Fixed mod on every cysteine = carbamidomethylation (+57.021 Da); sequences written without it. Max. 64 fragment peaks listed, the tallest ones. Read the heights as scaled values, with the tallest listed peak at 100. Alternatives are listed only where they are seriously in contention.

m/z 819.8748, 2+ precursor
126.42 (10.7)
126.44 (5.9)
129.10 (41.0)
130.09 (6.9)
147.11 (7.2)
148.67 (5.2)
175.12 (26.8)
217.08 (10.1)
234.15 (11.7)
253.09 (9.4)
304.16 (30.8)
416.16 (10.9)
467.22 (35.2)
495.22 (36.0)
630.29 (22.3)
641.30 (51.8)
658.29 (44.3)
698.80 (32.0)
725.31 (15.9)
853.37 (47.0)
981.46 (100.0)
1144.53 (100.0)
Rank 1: LEDHYKQYEEER
Assignment confidence: 0.99
PTMs: none; Molecular formula: C71H103N19O26; Precursor mass error: +1.8 ppm; Matched intensity: 85%; Cleavages seen: 8 of 11; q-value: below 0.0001; Organism: Sordaria macrospora
Assignments: 175.12 -> y(1)+ | 304.16 -> y(2)+ | 725.31 -> y(5)+ | 853.37 -> y(6)+ | 981.46 -> y(7)+ | 1144.53 -> y(8)+ | 641.30 -> y(9)++ | 698.80 -> y(10)++ | 495.22 -> b(4)+ | 658.29 -> b(5)+ | 467.22 -> a(4)+ | 630.29 -> a(5)+ | 253.09 -> int(DH) | 416.16 -> int(DHY)

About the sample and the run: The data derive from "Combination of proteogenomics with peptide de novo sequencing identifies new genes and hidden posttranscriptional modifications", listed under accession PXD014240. Sample: Sordaria macrospora. Experimental condition: strain: R19027 (wild type); genotype: wild type; genome: PRJNA391581; material: mycelium; time: 7 days; medium: BMM liquid medium; method: trypsin digestion, pH 8. The digesting enzyme was trypsin.